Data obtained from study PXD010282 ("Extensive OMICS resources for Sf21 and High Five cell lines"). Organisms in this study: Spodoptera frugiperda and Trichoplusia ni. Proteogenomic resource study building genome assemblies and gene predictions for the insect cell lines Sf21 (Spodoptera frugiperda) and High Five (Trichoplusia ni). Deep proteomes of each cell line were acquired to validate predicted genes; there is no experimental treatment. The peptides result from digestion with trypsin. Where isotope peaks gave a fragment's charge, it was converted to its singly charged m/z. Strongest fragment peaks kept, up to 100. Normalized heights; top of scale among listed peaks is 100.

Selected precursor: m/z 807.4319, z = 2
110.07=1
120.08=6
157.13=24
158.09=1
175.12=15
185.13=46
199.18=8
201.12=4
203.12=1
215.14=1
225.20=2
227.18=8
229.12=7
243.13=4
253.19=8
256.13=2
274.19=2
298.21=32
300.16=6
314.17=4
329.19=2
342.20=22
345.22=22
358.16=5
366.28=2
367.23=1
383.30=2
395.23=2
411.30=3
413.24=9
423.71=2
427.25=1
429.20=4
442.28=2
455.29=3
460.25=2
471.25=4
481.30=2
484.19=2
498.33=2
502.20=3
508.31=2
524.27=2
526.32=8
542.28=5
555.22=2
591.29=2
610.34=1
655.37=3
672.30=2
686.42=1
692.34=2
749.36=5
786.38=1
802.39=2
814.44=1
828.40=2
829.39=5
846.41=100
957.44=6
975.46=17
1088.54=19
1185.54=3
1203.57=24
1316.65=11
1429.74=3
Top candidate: AILLDLEPGTMDAVR
How sure: 0.99
Monoisotopic mass: 1612.8494 Da | Error: -0.1 ppm | Share of listed intensity explained: 85% | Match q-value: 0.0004 | Observed mass: 1612.849 Da | Residues the ladder does not order: A1-I2
Interpreted peaks:
- a2, 157.13
- y1-17, 158.09
- y1, 175.12
- b2, 185.13
- IL-28 internal, 199.18
- LD-28 internal, 201.12
- LE-28 internal, 215.14
- IL internal, 227.18
- LD internal, 229.12
- LE internal, 243.13
- PGT internal, 256.13
- y2, 274.19
- b3, 298.21
- LLD internal, 342.20
- y3, 345.22
- DLE internal, 358.16
- a4, 383.30
- b4, 411.30
- y8^2, 423.71
- ILLD internal, 455.29
- y4, 460.25
- LDLE internal, 471.25
- a5, 498.33
- PGTMD internal, 502.20
- b5-18, 508.31
- b5, 526.32
- y5, 591.29
- y6, 692.34
- y7, 749.36
- y8-18, 828.40
- y8-17, 829.39
- y8, 846.41
- y9-18, 957.44
- y9, 975.46
- y10, 1088.54
- y11, 1203.57
- y12, 1316.65
- y13, 1429.74